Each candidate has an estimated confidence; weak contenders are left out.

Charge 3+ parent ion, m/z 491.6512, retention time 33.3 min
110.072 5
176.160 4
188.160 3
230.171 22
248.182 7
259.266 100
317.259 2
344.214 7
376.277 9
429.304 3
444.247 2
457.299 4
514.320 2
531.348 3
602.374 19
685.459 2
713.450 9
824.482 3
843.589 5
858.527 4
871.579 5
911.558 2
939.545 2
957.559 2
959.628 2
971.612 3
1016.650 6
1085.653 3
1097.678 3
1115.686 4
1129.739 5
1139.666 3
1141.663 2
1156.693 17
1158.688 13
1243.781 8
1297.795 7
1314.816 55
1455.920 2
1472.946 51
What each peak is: intact tag (230.171) | b1 (344.214) | y1 (376.277) | a2 (429.304) | b2 (457.299) | b3 (514.320) | y3 (602.374) | a4 (843.589) | b4 (871.579) | y4 (959.628) | y5 (1016.650) | b6 (1097.678) | y6 (1129.739) | parent (1472.946)
Possible peptides:
1. [TMT6plex]-NIGK[TMT6plex]PEK[TMT6plex] | 0.99
Modifications: a TMT 6/10/11-plex tag on the N-terminus, a TMT 6/10/11-plex tag on K4 and a TMT 6/10/11-plex tag on K7 | Chemical formula: C58[13C]12H120N13[15N]3O17 | Precursor mass error: -0.9 ppm | Share of listed intensity explained: 35% | Protein: L-Lysine--8-amino-7-oxononanoate transaminase (bioK, P53555) | Species: Bacillus subtilis | Order not shown by the fragments: P5-E6

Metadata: Species of origin: Bacillus subtilis PY79. Sample conditions: strain: PY79; material: mature spores; extract: high pH reversed-phase peptide fraction; fraction: 6. The protease here was trypsin. Spectra from Orbitrap Fusion.